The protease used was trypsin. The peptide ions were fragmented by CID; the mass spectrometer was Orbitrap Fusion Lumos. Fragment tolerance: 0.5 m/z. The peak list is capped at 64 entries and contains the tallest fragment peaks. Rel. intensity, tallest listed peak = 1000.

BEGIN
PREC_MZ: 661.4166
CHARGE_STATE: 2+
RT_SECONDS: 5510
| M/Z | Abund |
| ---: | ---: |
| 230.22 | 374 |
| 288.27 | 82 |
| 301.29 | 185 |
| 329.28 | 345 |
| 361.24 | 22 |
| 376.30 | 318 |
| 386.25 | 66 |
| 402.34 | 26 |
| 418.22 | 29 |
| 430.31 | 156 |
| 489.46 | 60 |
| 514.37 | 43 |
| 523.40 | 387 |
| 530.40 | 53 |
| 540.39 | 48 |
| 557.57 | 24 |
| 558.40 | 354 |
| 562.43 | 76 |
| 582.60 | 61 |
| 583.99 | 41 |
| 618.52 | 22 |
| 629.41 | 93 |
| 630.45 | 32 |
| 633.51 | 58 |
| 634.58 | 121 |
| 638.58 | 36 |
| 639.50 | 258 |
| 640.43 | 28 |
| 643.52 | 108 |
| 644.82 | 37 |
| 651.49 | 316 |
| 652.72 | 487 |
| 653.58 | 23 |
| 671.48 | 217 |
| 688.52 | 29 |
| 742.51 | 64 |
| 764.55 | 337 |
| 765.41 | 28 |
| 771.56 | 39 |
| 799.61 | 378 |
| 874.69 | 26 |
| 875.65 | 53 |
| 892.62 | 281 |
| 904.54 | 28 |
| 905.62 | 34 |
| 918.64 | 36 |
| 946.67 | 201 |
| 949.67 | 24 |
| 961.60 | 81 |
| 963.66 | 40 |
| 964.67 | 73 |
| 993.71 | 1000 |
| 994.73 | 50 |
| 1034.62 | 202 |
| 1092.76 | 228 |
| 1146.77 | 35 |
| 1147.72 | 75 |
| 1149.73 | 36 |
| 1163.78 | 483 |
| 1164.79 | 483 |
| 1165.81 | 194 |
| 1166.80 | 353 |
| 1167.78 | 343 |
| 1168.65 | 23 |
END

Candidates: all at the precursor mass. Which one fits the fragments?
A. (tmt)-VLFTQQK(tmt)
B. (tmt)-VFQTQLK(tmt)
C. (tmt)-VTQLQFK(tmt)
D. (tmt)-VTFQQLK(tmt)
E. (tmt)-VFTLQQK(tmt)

C, peptide (tmt)-VTQLQFK(tmt). Matched b and y ions by option: 4 for A, 5 for B, 12 for C, 7 for D and 4 for E.

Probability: 99%
Fragment ions: 993.71: y6, 652.72: p-18^2, 523.40: y2, 799.61: b5, 558.40: b3, 329.28: b1, 764.55: y4, 376.30: y1, 651.49: y3, 892.62: y5, 671.48: b4, 946.67: b6, 301.29: a1, 430.31: b2, 643.52: a4, 633.51: y3-18, 530.40: a3, 875.65: y5-17, 994.73: y6 M+1, 540.39: b3-18, 771.56: a5, 918.64: a6, 765.41: y4 M+1, 402.34: a2